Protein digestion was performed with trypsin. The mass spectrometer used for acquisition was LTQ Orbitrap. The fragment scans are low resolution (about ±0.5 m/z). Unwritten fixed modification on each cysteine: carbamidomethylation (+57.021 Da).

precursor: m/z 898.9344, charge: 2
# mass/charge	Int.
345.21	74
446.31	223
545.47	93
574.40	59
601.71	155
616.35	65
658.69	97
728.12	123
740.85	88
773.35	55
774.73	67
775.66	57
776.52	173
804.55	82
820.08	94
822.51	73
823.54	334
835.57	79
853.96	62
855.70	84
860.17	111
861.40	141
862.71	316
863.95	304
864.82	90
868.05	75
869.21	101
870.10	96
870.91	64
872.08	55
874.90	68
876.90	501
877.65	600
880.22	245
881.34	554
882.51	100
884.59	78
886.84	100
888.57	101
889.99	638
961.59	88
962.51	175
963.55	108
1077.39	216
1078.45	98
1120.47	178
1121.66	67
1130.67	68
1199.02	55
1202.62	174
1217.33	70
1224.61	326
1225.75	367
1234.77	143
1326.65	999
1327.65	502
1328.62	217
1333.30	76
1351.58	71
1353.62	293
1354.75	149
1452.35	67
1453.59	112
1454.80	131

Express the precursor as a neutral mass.
From (m/z − 1.00728) × 2 we get 1795.854 Da.

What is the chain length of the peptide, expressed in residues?
Residue count: 16.

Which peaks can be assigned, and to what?
m/z 446.31: y4+
m/z 545.47: y5+
m/z 616.35: y6+
m/z 776.52: y7+
m/z 835.57: b8+
m/z 889.99: p-H2O++
m/z 962.51: y8+
m/z 963.55: y8+ M+1
m/z 1077.39: y9+
m/z 1078.45: y9+ M+1
m/z 1224.61: y10+
m/z 1351.58: b12+
m/z 1353.62: y11+
m/z 1354.75: y11+ M+1

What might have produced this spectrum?
IGSSVEFDWCAVTAVR
Posterior probability: 0.99

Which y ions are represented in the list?
y4, y5, y6, y7, y8, y9, y10 and y11.

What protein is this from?
Multifunctional protein URA2 (URA2, P07259), residues 992 to 1007.

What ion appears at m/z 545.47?
The signal at m/z 545.47 corresponds to y5+, namely the last 5 residues (VTAVR), charge 1+.